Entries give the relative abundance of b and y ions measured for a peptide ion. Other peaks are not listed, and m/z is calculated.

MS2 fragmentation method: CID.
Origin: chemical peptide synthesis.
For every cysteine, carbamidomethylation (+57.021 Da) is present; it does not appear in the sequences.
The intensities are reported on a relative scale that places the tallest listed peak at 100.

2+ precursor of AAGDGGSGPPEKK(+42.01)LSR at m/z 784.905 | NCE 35
262.151	4	y2
315.130	2	b4
375.235	5	y3
498.795	11	y8++
516.205	1	b7
527.306	11	y9++
545.341	12	y4
570.822	10	y10++
573.226	2	b8
597.791	3	b13++
599.333	7	y11++
627.844	100	y12++
654.333	1	b14++
670.279	5	b9
673.436	15	y5
685.357	11	y13++
697.849	1	b15++
713.868	29	y14++
749.386	15	y15++
767.332	34	b10
802.478	3	y6
896.374	3	b11
899.531	10	y7
996.584	36	y8
1024.469	2	b12
1053.605	32	y9
1140.637	7	y10
1194.575	3	b13
1197.659	4	y11
1254.680	4	y12
1307.659	4	b14
1394.691	2	b15
1426.729	1	y14

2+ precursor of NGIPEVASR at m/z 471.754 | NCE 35
172.072	3	b2
285.156	63	b3
329.680	4	y6++
658.352	100	y6

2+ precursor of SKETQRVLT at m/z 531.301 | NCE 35
216.134	9	b2
233.150	3	y2
345.177	8	b3
359.216	2	y6++
365.696	5	b6++
415.230	12	b7++
446.225	5	b4
471.772	100	b8++
487.785	7	y8++
488.319	6	y4
574.283	1	b5
616.378	6	y5
717.425	20	y6
730.384	6	b6
829.453	10	b7
846.468	38	y7
942.537	2	b8

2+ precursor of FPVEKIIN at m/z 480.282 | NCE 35
245.128	9	b2
246.145	4	y2
344.197	3	b3
358.221	5	y6++
406.747	100	y7++
414.255	7	b7++
473.239	2	b4
487.324	3	y4
601.334	2	b5
616.366	14	y5
714.419	5	b6
715.435	34	y6
812.488	6	y7
827.503	13	b7

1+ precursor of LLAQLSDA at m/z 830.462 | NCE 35
298.213	5	b3
405.198	6	y4
426.271	37	b4
533.257	21	y5
539.355	64	b5
604.294	29	y6
626.387	34	b6
717.378	3	y7
741.414	100	b7

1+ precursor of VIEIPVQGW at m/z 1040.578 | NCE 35
390.177	4	y3
455.286	2	b4
586.298	100	y5
651.408	5	b6
699.382	15	y6
779.466	14	b7
828.425	4	y7
836.488	23	b8

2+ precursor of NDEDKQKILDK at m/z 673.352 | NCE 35
230.077	4	b2
262.140	4	y2
301.624	2	b5++
359.120	4	b3
375.224	6	y3
429.701	37	b7++
474.147	2	b4
486.243	6	b8++
488.308	4	y4
494.295	2	y8++
542.785	100	b9++
558.817	22	y9++
600.299	10	b10++
602.242	10	b5
616.403	69	y5
730.300	55	b6
744.461	2	y6
858.395	2	b7
872.556	2	y7
971.479	10	b8
987.583	2	y8
1084.563	6	b9
1116.626	6	y9

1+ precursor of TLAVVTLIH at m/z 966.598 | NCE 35
382.245	8	y3
385.245	14	b4
483.293	43	y4
484.313	19	b5
582.361	14	y5
585.361	24	b6
681.429	19	y6
698.445	100	b7
752.466	8	y7
811.529	95	b8

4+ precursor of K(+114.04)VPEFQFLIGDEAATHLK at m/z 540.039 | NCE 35
199.132	2	y3++
285.174	2	y5++
314.494	4	y9+++
342.214	19	b2
358.192	9	b5++
385.214	2	y7++
389.884	4	y11+++
422.222	27	b6++
439.266	18	b3
442.727	1	y8++
471.238	32	y9++
481.593	15	y13+++
495.756	15	b7++
498.303	2	y4
527.780	26	y10++
530.616	23	y14+++
552.298	12	b8++
568.309	14	b4
569.341	5	y5
573.630	1	y15+++
584.322	58	y11++
605.981	100	y16+++
608.840	12	b9++
633.320	2	b16+++
637.351	3	b10++
639.004	8	y17+++
640.378	2	y6
657.856	78	y12++
671.014	1	b17+++
694.864	4	b11++
715.377	7	b5
721.886	11	y13++
759.385	1	b12++
795.420	4	y14++
843.436	5	b6
859.941	1	y15++
908.467	2	y16++
941.469	1	y9
990.504	1	b7

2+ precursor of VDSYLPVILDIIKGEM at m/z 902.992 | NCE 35
279.101	3	y2
336.122	2	y3
459.752	11	y8++
464.217	15	y4
465.198	8	b4
516.294	2	y9++
565.828	4	y10++
577.301	11	y5
578.282	22	b5
670.897	4	y12++
675.335	9	b6
690.385	14	y6
735.434	20	b13++
752.428	7	y13++
763.945	5	b14++
774.403	11	b7
795.944	4	y14++
805.412	29	y7
828.466	68	b15++
853.458	3	y15++
887.487	7	b8
918.496	13	y8
1000.571	6	b9
1031.581	14	y9
1115.598	7	b10
1130.649	4	y10
1227.702	100	y11
1228.682	58	b11
1340.786	10	y12
1341.766	17	b12
1469.861	7	b13
1503.849	1	y13
1526.883	4	b14
1655.925	2	b15